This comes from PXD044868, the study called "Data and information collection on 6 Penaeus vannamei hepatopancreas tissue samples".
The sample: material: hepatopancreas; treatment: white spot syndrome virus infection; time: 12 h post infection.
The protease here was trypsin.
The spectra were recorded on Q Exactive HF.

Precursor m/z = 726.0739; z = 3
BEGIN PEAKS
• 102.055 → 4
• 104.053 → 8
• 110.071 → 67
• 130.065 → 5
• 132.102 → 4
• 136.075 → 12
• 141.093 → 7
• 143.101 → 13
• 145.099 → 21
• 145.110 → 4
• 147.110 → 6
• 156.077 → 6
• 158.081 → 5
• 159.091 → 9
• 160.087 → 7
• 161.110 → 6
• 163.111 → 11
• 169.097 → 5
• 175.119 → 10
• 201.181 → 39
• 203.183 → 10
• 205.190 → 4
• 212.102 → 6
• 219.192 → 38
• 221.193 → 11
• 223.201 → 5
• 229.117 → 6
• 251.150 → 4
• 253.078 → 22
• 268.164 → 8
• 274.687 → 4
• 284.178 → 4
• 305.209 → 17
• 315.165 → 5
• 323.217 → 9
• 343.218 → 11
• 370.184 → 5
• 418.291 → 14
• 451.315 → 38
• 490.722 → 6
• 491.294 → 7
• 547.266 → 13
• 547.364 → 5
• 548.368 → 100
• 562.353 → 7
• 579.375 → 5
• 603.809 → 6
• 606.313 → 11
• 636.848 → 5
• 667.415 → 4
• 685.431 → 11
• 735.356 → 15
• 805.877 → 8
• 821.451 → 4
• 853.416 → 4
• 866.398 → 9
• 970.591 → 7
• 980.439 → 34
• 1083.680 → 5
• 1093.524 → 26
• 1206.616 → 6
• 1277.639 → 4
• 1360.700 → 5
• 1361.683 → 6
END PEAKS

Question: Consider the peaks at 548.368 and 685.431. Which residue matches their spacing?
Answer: The observed gap, 137.063, agrees with the residue mass of histidine (H), 137.059.

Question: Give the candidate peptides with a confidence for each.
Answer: (itraq8)-WDEMNILATLHPK(itraq8), 99%

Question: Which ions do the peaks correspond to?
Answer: 102.055 is immonium E; 104.053 is immonium M; 110.071 is immonium H; 159.091 is immonium W; 251.150 is int LH; 274.687 is y2++; 305.209 is intact tag; 343.218 is y3++; 451.315 is y1; 491.294 is b1; 548.368 is y2; 606.313 is b2; 667.415 is y3-H2O; 685.431 is y3; 735.356 is b3; 866.398 is b4; 970.591 is y6; 980.439 is b5; 1083.680 is y7; 1093.524 is b6; 1206.616 is b7; 1277.639 is b8; 1360.700 is b9-H2O; 1361.683 is b9-NH3

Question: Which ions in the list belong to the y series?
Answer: y1, y2, y3, y6 and y7.

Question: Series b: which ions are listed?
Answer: b1, b2, b3, b4, b5, b6, b7 and b8.